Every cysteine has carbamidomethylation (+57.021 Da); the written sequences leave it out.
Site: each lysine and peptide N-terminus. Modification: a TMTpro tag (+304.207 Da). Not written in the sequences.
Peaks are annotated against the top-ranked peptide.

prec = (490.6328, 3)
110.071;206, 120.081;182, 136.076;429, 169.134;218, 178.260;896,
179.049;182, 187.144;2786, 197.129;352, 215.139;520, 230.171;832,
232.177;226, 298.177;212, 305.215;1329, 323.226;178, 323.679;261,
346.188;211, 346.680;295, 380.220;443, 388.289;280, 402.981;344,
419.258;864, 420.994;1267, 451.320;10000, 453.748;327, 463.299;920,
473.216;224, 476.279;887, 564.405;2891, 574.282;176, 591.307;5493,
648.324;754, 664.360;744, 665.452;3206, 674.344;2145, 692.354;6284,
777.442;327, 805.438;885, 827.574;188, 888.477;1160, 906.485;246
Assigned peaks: 451.320: y1+ +K, 564.405: y2+ +I, 665.452: y3+ +T, 419.258: b1+ +N, 476.279: b2+ +G, 591.307: b3+ +D, 692.354: b4+ +T, 805.438: b5+ +I, 906.485: b6+ +T, 574.282: b3-NH3+, 674.344: b4-H2O+, 888.477: b6-H2O+, 664.360: a4+, 777.442: a5+, 187.144: internal TI-CO, 197.129: internal TI-H2O, 215.139: internal TI, 305.215: intact tag
Proposed sequence: NGDTITIK [99%]
Modifications: only the fixed ones
Formula: C52[13C]14H114N12[15N]4O20
Calculated monoisotopic mass: 1468.8746 Da
Share of listed intensity explained: 82%
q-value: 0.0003
Source protein: Fatty acid-binding protein, heart (Fabp3, P11404)
Location: 46-53
Taxon: Mus musculus

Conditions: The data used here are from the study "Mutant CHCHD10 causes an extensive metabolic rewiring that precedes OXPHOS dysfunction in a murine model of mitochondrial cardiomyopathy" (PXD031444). The sample analysed here came from Mus musculus. Conditions of this sample: material: heart. Protein cleavage by trypsin. Instrument and fragmentation method: Orbitrap Fusion Lumos, HCD.